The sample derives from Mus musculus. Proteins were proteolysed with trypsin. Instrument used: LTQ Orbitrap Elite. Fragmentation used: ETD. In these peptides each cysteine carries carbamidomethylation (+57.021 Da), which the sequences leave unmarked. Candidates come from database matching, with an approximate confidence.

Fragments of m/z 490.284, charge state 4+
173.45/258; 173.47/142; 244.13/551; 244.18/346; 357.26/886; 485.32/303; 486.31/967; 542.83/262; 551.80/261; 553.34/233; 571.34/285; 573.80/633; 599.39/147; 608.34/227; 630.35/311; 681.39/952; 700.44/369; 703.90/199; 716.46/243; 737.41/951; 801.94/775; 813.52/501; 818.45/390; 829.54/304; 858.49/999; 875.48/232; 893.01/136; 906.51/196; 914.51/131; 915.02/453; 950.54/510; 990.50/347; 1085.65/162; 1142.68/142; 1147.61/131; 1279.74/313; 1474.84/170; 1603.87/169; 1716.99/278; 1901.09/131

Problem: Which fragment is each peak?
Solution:
244.13,c2
244.18,z2
357.26,z3
485.32,z8++
486.31,z4
542.83,z9++
553.34,c5
571.34,z10++
573.80,c10++
599.39,z5
630.35,c11++
681.39,c6
700.44,z6
703.90,z12++
716.46,y6
737.41,c13++
801.94,c14++
813.52,z7
818.45,c7
829.54,y7
858.49,z15++
875.48,c8
915.02,c16++
990.50,c9
1142.68,z10+H
1279.74,z11+H

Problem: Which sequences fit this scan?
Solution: EPVPLQHGDRITIEILK (confidence 0.99)